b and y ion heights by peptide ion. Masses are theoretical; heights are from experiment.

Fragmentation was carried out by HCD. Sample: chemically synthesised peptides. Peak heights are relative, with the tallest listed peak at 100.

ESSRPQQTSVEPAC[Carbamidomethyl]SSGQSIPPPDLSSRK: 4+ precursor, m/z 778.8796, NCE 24
407.20,3 (b7++); 450.25,5 (y8++); 460.22,3 (b4)
498.78,52 (y9++); 501.24,9 (b9++); 550.77,5 (b10++)
590.36,3 (y5); 598.84,3 (y11++); 615.29,14 (b11++)
628.65,21 (y18+++); 685.33,3 (b6); 691.38,3 (y13++)
699.34,3 (b13++); 734.89,3 (y14++); 778.41,50 (y15++)
802.44,3 (y7); 813.38,3 (b7); 858.42,11 (y16++)
893.94,5 (y17++); 899.49,5 (y8); 914.43,5 (b8)
942.47,100 (y18++); 958.92,3 (b18++); 966.15,2 (y27+++)
989.47,3 (b28+++); 996.55,48 (y9); 1001.46,6 (b9)
1002.44,3 (b19++); 1006.99,18 (y19++); 1056.52,12 (y20++)
1058.98,3 (b20++); 1100.04,8 (y21++); 1100.53,18 (b10)
1150.56,5 (y22++); 1229.58,20 (b11)

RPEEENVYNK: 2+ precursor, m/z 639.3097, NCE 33
147.11,37 (y1); 254.16,12 (b2); 261.16,77 (y2)
378.17,12 (b6++); 383.20,6 (b3); 424.22,34 (y3)
427.70,10 (b7++); 509.24,2 (b8++); 512.25,7 (b4)
523.29,3 (y4); 561.26,2 (y9++); 566.26,2 (b9++)
637.33,4 (y5); 641.29,16 (b5); 755.33,64 (b6)
766.37,2 (y6); 854.40,100 (b7); 895.42,3 (y7)
1017.46,80 (b8); 1024.46,1 (y8); 1121.51,6 (y9)
1131.51,34 (b9)

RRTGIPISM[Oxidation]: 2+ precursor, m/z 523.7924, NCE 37
166.05,60 (y1); 236.14,6 (b4++); 253.09,98 (y2)
292.68,18 (b5++); 313.21,8 (b2); 341.21,100 (b6++)
397.75,62 (b7++); 441.27,68 (b8++); 463.22,36 (y4)
471.28,12 (b4); 584.36,36 (b5); 681.42,6 (b6)
794.50,14 (b7); 881.53,8 (b8)

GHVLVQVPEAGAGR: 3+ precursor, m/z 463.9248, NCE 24
195.09,2 (b2); 253.66,2 (b5++); 294.16,6 (b3)
317.69,20 (b6++); 329.17,100 (y7++); 360.20,10 (y4)
367.22,3 (b7++); 378.70,2 (y8++); 407.24,10 (b4)
431.24,26 (y5); 506.31,23 (b5); 560.28,16 (y6)
634.37,59 (b6); 657.33,100 (y7); 733.44,28 (b7)
756.40,3 (y8)

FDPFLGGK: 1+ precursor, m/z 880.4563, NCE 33
147.11,2 (y1); 204.13,5 (y2); 261.16,32 (y3)
263.10,4 (b2); 360.16,19 (b3); 374.24,36 (y4)
507.22,11 (b4); 521.31,9 (y5); 618.36,100 (y6)
620.31,10 (b5); 677.33,5 (b6); 733.39,3 (y7)
734.35,2 (b7)

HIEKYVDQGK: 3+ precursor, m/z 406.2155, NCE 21
147.11,8 (y1); 204.13,13 (y2); 224.11,2 (y4++)
251.15,40 (b2); 254.65,7 (b4++); 273.65,3 (y5++)
332.19,43 (y3); 336.18,49 (b5++); 355.18,54 (y6++)
380.19,18 (b3); 385.71,40 (b6++); 419.23,13 (y7++)
443.23,74 (b7++); 447.22,100 (y4); 508.29,45 (b4)
535.77,7 (b9++); 540.29,58 (y9++); 546.29,96 (y5)
671.35,7 (b5); 709.35,34 (y6); 770.42,2 (b6)

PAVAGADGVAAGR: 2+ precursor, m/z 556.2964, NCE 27
169.10,78 (b2); 175.12,2 (y1); 232.14,4 (y2)
268.17,63 (b3); 303.18,4 (y3); 339.20,34 (b4)
374.21,11 (y4); 396.22,6 (b5); 422.72,4 (y10++)
467.26,8 (b6); 472.25,11 (y11++); 473.28,3 (y5)
507.77,2 (y12++); 530.30,26 (y6); 582.29,9 (b7)
639.31,2 (b8); 645.33,26 (y7); 716.37,19 (y8)
738.38,3 (b9); 773.39,88 (y9); 809.42,2 (b10)
844.43,100 (y10); 880.45,1 (b11); 943.50,50 (y11)
1014.53,17 (y12)

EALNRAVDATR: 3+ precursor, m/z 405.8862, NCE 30
175.12,25 (y1); 201.09,5 (b2); 276.17,10 (y2)
347.20,60 (y3); 394.72,22 (y7++); 451.74,91 (y8++)
462.23,100 (y4); 508.29,70 (y9++); 543.80,21 (y10++)
561.30,17 (y5); 632.34,11 (y6)

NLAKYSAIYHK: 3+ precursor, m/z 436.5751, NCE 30
147.11,60 (y1); 224.12,6 (y3++); 228.13,20 (b2)
280.66,9 (y4++); 284.17,56 (y2); 299.17,8 (b3)
316.18,5 (y5++); 441.23,7 (y7++); 447.24,79 (y3)
505.28,27 (y8++); 540.80,63 (y9++); 560.32,44 (y4)
590.33,9 (b5); 597.34,23 (y10++); 631.36,43 (y5)
718.39,57 (y6); 881.45,100 (y7)